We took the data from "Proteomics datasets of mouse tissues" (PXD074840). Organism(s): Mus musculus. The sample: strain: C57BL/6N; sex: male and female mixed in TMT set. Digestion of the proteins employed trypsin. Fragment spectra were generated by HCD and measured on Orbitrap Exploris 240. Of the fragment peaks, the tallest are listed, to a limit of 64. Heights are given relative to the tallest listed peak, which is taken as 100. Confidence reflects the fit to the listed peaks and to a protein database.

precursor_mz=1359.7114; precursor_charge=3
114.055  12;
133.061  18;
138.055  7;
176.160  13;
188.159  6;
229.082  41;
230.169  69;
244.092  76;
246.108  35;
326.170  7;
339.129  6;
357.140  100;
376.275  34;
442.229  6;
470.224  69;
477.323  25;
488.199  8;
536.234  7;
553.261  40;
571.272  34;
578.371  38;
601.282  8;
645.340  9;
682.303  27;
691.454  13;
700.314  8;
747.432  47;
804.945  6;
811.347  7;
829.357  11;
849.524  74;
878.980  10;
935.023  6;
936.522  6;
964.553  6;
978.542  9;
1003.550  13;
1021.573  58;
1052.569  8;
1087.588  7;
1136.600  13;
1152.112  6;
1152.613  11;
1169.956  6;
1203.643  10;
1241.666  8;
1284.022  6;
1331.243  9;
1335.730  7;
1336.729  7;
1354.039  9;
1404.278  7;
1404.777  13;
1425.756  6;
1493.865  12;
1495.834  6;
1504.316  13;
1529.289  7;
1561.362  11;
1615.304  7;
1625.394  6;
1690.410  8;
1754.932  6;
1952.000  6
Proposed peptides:
1. [Acetyl]-ADQLTEEQIAEFK[TMT6plex]EAFSLFDK[TMT6plex]DGDGTITTK[TMT6plex] - secure
Mods: acetylation on the N-terminus, a TMT 6/10/11-plex tag on K13, a TMT 6/10/11-plex tag on K21 and a TMT 6/10/11-plex tag on K30
Matched intensity: 79%
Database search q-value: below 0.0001
Measured neutral mass: 4076.112 Da
Stretches of unproven order: Q8-I9, A10-E11, F12-K13, A15-F16, L18-F19, G25-T26
Fragment assignments: y1 376.28; y2 477.32; y3 578.37; y4 691.45; y6 849.52; y7 964.55; y8 1021.57; y9 1136.60; y10 1493.87; y10^2+ 747.43; y11^2+ 804.95; y13^2+ 935.02; y14^2+ 978.54; y16^2+ 1087.59; y17^2+ 1152.11; y19^2+ 1404.28; y21^2+ 1504.32; b1 114.06; b2 229.08; b3 357.14; b4 470.22; b5 571.27; b6 700.31; b7 829.36; b3-H2O 339.13; b5-H2O 553.26; b6-H2O 682.30; b7-H2O 811.35; a4 442.23; precursor-NH3^3+ 1354.04; int DQ 244.09; int TEEQ 488.20; int DK[TMT6plex]DG 645.34; intact tag 230.17; y17^2+ 13C 1152.61; y19^2+ 13C 1404.78